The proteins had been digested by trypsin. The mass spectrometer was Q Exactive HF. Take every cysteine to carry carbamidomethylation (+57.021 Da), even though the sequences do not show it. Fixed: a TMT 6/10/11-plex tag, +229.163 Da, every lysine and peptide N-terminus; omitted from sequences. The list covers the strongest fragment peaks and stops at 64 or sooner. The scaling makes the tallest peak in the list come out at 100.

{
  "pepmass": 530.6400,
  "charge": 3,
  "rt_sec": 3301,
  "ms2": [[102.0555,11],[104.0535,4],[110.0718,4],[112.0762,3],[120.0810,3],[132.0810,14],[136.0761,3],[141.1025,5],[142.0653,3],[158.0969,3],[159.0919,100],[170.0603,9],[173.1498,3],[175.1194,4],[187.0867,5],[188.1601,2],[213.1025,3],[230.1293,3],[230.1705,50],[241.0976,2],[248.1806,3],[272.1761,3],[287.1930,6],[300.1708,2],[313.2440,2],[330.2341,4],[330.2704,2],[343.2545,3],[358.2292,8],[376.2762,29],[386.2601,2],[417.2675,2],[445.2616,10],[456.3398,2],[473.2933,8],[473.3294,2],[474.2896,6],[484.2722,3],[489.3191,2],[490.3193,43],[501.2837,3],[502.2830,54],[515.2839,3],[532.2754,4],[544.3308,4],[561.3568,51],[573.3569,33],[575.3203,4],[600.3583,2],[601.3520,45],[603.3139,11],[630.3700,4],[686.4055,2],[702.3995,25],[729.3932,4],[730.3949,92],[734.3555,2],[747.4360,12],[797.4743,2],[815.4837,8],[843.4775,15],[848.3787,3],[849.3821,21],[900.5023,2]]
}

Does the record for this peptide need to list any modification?
No modification to report.

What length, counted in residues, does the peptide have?
A total of 11 residues.

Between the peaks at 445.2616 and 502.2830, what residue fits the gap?
The residue matching the gap of 57.0214 is glycine (G), residue mass 57.0215.

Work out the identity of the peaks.
y1 at 376.2762 | y2 at 490.3193 | y3 at 561.3568 | y4 at 747.4360 | b1 at 287.1930 | b2 at 358.2292 | b3 at 445.2616 | b4 at 502.2830 | b5 at 601.3520 | b6 at 730.3949 | b7 at 843.4775 | y2-NH3 at 473.2933 | y3-NH3 at 544.3308 | b4-H2O at 484.2722 | a2 at 330.2341 | a3 at 417.2675 | a4 at 474.2896 | a5 at 573.3569 | a6 at 702.3995 | a7 at 815.4837 | int LW-CO at 272.1761 | int LW at 300.1708 | imm(E) at 102.0555 | imm(W) at 159.0919 | cleaved tag at 230.1705

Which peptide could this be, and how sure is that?
GASGVELWANK, probability 0.99

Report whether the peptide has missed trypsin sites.
None present.

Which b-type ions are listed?
b1, b2, b3, b4, b5, b6 and b7.

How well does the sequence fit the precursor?
The deviation from the calculated m/z of 530.6399 is +0.2 ppm.

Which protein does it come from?
Inositol polyphosphate 1-phosphatase (Inpp1, P49442), residues 356 to 366.